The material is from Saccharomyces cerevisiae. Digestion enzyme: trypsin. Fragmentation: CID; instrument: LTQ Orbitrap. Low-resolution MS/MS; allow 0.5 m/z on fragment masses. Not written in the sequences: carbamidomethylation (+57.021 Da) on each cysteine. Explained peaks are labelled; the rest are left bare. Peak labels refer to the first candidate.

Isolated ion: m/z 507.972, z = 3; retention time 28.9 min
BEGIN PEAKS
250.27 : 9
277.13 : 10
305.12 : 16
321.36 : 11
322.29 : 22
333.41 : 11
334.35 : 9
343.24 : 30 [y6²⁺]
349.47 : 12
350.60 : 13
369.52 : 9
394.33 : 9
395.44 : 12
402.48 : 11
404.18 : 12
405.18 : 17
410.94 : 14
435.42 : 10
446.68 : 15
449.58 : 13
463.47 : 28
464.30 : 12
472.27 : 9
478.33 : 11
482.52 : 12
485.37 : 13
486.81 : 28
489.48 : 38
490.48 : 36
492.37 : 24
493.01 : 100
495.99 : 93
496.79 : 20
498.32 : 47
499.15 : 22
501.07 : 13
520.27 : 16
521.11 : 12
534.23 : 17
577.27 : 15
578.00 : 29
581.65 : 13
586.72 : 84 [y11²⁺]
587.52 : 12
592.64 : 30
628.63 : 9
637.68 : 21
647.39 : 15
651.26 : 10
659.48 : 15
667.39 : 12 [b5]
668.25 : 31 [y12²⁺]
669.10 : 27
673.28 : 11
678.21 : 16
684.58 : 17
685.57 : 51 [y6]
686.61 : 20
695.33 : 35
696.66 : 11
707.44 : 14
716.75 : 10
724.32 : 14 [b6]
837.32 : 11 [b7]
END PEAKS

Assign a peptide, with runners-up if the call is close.
1) WYK(+4.03)NAGLGFK(+4.03)TPK(+4.03) (very high, 99%)